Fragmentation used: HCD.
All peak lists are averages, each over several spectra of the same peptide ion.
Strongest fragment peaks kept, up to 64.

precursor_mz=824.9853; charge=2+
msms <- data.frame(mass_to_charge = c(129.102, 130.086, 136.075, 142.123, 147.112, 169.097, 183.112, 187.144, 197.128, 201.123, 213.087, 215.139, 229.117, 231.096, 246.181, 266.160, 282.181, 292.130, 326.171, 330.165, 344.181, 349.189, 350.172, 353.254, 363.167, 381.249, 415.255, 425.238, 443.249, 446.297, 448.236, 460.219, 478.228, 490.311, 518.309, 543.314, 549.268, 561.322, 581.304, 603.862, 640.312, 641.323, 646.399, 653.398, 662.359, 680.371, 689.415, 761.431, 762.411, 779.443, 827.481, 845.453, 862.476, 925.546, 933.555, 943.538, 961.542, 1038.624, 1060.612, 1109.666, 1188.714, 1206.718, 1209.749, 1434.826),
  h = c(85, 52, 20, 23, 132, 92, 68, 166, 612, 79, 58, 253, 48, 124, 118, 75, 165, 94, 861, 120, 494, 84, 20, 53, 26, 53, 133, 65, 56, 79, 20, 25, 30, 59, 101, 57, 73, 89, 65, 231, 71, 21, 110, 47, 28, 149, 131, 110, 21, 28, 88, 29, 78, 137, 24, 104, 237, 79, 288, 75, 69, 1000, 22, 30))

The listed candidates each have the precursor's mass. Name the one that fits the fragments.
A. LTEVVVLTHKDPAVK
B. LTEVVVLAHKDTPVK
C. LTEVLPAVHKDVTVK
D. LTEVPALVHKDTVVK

D: LTEVPALVHKDTVVK.

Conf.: 99%
Labelled peaks: 129.102 y1-H2O | 130.086 y1-NH3 | 147.112 y1 | 169.097 internal-PA | 183.112 internal-TV-H2O | 187.144 a2 | 197.128 b2-H2O | 201.123 internal-TV | 213.087 internal-TE-H2O | 215.139 b2 | 229.117 internal-EV | 231.096 internal-TE | 246.181 y2 | 266.160 internal-HK | 282.181 internal-PAL | 326.171 b3-H2O | 330.165 internal-TEV | 344.181 b3 | 381.249 internal-VPAL | 415.255 a4 | 425.238 b4-H2O | 443.249 b4 | 446.297 y4 | 518.309 internal-PALVH | 543.314 y5-H2O | 561.322 y5 | 603.862 y11^2 | 646.399 internal-PALVHK | 653.398 y12^2 | 689.415 y6 | 925.546 y8 | 1038.624 y9 | 1109.666 y10 | 1188.714 y11-H2O | 1206.718 y11 | 1434.826 y13